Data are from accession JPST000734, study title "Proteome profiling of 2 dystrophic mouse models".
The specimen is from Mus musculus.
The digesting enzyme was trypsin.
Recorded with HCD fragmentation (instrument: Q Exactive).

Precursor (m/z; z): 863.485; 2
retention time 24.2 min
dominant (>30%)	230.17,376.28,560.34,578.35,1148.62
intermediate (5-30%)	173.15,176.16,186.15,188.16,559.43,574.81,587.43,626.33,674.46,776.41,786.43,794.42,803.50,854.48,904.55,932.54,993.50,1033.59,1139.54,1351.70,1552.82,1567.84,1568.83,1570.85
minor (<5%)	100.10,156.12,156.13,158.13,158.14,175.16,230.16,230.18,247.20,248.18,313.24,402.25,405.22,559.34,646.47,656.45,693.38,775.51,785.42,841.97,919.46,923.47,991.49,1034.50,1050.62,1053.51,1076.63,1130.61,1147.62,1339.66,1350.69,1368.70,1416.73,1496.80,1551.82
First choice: [TMT6plex]-K[TMT6plex]SEETDW[Oxidation]K[TMT6plex]
Confidence: 90%
Chemical formula: C68[13C]12H127N14[15N]3O24 | Calculated mass: 1724.9554 Da | Backbone bonds with an ion: 7 of 7 | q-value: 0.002 | Species: Mus musculus | Neutral mass: 1724.955 Da | Order not shown by the fragments: none
Peaks accounted for: 230.17 -> whole tag, 376.28 -> y1, 559.43 -> a1, 560.34 -> y2-H2O, 574.81 -> b6^2, 578.35 -> y2, 587.43 -> b1, 646.47 -> a2, 656.45 -> b2-H2O, 674.46 -> b2, 693.38 -> y3, 775.51 -> a3, 776.41 -> y4-H2O, 794.42 -> y4, 803.50 -> b3, 854.48 -> p-H2O^2, 904.55 -> a4, 923.47 -> y5, 932.54 -> b4, 1033.59 -> b5, 1034.50 -> y6-H2O, 1130.61 -> b6-H2O, 1139.54 -> y7, 1148.62 -> b6, 1350.69 -> b7